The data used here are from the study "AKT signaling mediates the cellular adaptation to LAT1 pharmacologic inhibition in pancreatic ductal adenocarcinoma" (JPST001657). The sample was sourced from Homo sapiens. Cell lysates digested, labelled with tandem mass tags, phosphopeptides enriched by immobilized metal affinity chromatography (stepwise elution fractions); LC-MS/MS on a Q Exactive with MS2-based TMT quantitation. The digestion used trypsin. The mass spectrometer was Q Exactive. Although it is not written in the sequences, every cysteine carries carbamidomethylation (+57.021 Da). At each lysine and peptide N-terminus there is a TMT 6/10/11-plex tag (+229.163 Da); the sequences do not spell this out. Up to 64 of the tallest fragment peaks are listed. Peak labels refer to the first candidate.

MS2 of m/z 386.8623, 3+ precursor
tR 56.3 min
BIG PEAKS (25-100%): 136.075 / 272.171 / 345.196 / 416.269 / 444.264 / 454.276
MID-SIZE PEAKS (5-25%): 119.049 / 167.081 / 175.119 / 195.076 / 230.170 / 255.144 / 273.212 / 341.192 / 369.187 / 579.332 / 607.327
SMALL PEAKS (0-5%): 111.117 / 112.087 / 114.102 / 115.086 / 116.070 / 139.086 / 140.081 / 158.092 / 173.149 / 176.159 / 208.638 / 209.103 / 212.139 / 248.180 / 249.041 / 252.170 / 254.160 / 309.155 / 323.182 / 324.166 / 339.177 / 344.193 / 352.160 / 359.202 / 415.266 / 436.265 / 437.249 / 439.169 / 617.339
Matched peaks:
| m/z | ion |
|---|---|
| 175.119 | y1 |
| 272.171 | y2 |
| 439.169 | y3 |
| 345.196 | b1 |
| 444.264 | b2 |
| 607.327 | b3 |
| 158.092 | y1-NH3 |
| 254.160 | y2-H2O |
| 255.144 | y2-NH3 |
| 341.192 | y3-H3PO4 |
| 454.276 | y4-H3PO4 |
| 617.339 | y5-H3PO4 |
| 416.269 | a2 |
| 579.332 | a3 |
| 112.087 | immonium R-NH3 |
| 136.075 | immonium Y |
| 230.170 | cleaved tag |
Best match: DVYLS[Phospho]PR
Probability correct: 0.99
PTMs: phosphorylation on S5
Elemental formula: C46[13C]4H81N11[15N]O17P
Monoisotopic mass: 1157.5685 Da
Error: -2.9 ppm
Bond coverage: 6 of 6
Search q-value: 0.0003
Observed mass: 1157.565 Da
Residues the ladder does not order: none